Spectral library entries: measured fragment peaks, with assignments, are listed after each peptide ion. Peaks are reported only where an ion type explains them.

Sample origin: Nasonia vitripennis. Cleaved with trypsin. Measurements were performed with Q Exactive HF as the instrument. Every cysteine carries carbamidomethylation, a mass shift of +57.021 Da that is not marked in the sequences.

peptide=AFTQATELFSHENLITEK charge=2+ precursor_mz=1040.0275
147.112 42 y1
191.118 41 a2
219.112 43 b2
230.113 44 TQ internal
258.145 22 y2-H2O
276.157 25 y2
302.153 23 b3-H2O
320.158 21 b3
377.203 100 y3
430.208 23 b4-H2O
490.287 33 y4
519.256 25 b5
717.413 21 y6
731.339 22 b7-H2O
816.425 20 y14++
846.457 33 y7
930.974 35 y16++
983.518 40 y8
1031.010 34 precursor-H2O++
1031.518 51 precursor-NH3++
1070.549 98 y9
1217.617 99 y10
1330.702 64 y11
1459.750 49 y12
1560.798 77 y13
1589.745 32 b14
1631.835 51 y14
1702.838 28 b15
Match confidence: secure

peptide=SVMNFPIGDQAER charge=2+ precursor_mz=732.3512
104.053 9 imm(M)
120.080 4 imm(F)
159.112 19 a2
175.119 9 y1
187.107 15 b2
234.123 4 NF-CO internal
246.090 20 MN internal
262.118 3 NF internal
318.147 3 b3
393.157 5 MNF internal
443.224 8 y8++
503.257 11 y4
516.756 5 y9++
579.258 9 b5
675.304 14 y6
788.389 9 y7
885.439 100 y8
1032.507 15 y9
1146.554 14 y10
1277.591 6 y11
Match confidence: secure

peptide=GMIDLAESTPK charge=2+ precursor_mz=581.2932
84.081 12 imm(K-NH3)
86.097 100 imm(L/I)
102.055 4 imm(E)
104.053 5 imm(M)
129.102 20 y1-H2O
130.086 5 y1-NH3
147.113 11 y1
161.074 30 a2
189.069 34 b2
201.088 3 AE internal
201.123 10 ID-CO internal
226.154 11 y2-H2O
229.117 12 ID internal
244.165 79 y2
286.142 4 STP internal
302.153 7 b3
345.213 7 y3
417.177 8 b4
429.200 3 DLAE internal
432.245 8 y4
561.286 11 y5
632.324 33 y6
745.408 23 y7
860.434 51 y8
973.519 19 y9
Match confidence: secure

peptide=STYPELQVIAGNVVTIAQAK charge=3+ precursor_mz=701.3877
147.112 10 y1
161.092 9 a2
189.086 12 b2
201.123 9 y2-NH3
218.149 10 y2
227.102 13 PE internal
228.133 20 QV internal
243.109 10 AGN internal
271.140 9 GNV internal
328.196 8 y3-H2O
329.180 10 y3-NH3
334.139 26 b3-H2O
340.185 16 PEL internal
346.208 12 y3
417.245 36 y4
468.244 28 PELQ internal
530.328 27 y5
567.312 26 PELQV internal
631.379 73 y6
680.395 16 PELQVI internal
730.447 100 y7
819.387 14 b7
829.518 17 y8
900.445 12 b8-H2O
918.453 21 b8
943.557 10 y9
983.539 8 y10-NH3
1000.574 37 y10
1054.589 9 y11-NH3
1071.612 31 y11
1184.694 14 y12
Match confidence: secure

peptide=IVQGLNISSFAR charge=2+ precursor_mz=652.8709
101.071 31 imm(Q)
120.081 4 imm(F)
143.118 10 GL-CO internal
171.112 7 GL internal
175.119 10 y1
185.165 84 a2
186.088 9 QG internal
200.140 2 VQ-CO internal
213.159 31 b2
228.135 16 VQ internal
246.156 5 y2
285.155 7 VQG internal
299.171 10 QGL internal
341.218 13 b3
370.243 2 a4
393.223 6 y3
398.239 12 b4
413.213 2 QGLN internal
480.256 16 y4
537.788 43 y10-H2O++
546.793 5 y10++
567.288 66 y5
680.372 24 y6
794.414 56 y7
907.498 16 y8
947.496 2 y9-NH3
964.520 100 y9
1074.559 5 y10-H2O
1075.555 19 y10-NH3
1092.579 63 y10
1191.646 5 y11
Match confidence: secure

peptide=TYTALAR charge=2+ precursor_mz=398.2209
74.061 16 a1
86.097 45 imm(L/I)
136.076 25 imm(Y)
158.092 4 y1-NH3
175.119 20 y1
229.130 4 y2-NH3
237.123 100 a2
246.155 5 y2
265.118 12 b2
338.692 6 y6-H2O++
359.238 10 y3
430.278 19 y4
531.324 62 y5
Match confidence: secure